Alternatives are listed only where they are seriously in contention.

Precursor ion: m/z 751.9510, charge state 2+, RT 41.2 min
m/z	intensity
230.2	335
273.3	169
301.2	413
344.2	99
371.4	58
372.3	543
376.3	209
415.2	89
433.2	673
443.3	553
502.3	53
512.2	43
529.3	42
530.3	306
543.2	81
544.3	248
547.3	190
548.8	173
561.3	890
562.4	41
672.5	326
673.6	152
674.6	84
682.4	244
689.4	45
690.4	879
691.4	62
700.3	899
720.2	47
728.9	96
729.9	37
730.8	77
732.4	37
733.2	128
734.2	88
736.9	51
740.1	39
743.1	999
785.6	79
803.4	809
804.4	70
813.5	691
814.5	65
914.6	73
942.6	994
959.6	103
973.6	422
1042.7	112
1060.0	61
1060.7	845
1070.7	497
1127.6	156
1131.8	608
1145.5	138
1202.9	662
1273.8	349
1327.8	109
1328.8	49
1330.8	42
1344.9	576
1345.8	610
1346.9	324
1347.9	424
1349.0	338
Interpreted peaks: 273.3 (a1), 301.2 (b1), 344.2 (a2), 372.3 (b2), 376.3 (y1), 415.2 (a3 or y2-H2O), 433.2 (y2), 443.3 (b3), 502.3 (a4), 512.2 (b4-H2O), 530.3 (b4), 543.2 (y3-H2O), 544.3 (y3-NH3), 561.3 (y3), 562.4 (y3 13C), 682.4 (b5-H2O), 690.4 (y4), 691.4 (y4 13C), 700.3 (b5), 743.1 (p-H2O++), 803.4 (y5), 804.4 (y5 13C), 813.5 (b6), 814.5 (b6 13C), 914.6 (a7), 942.6 (b7), 973.6 (y6), 1042.7 (y7-H2O or a8), 1060.7 (y7), 1070.7 (b8), 1127.6 (b9), 1131.8 (y8)
Sequence: [TMT6plex]-AAASK[Acetyl]LEQGK[TMT6plex] (high)
PTMs: a TMT 6/10/11-plex tag on the N-terminus, acetylation on K5 and a TMT 6/10/11-plex tag on K10
Elemental formula: C60[13C]8H117N15[15N]2O20
Monoisotopic mass: 1501.8870 Da
Precursor mass error: +0.3 ppm
Backbone bonds with an ion: 9 of 9
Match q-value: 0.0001
Species: Homo sapiens
Stretches of unproven order: none

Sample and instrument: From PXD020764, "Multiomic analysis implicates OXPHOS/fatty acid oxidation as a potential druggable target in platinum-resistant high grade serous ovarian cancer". Sample organism: Homo sapiens. Sample details: material: cells; health: high grade serous ovarian cancer; extract: acetyl-lysine peptide enrichment (acetylome); multiplexed conditions: cell line pairs (platinum-sensitive and resistant), carboplatin 8 h, 24 h or vehicle, plus bridge channel. enzyme=trypsin. The measurements used Orbitrap Fusion as the mass spectrometer and CID for fragmentation. Low-resolution MS/MS; allow 0.5 m/z on fragment masses.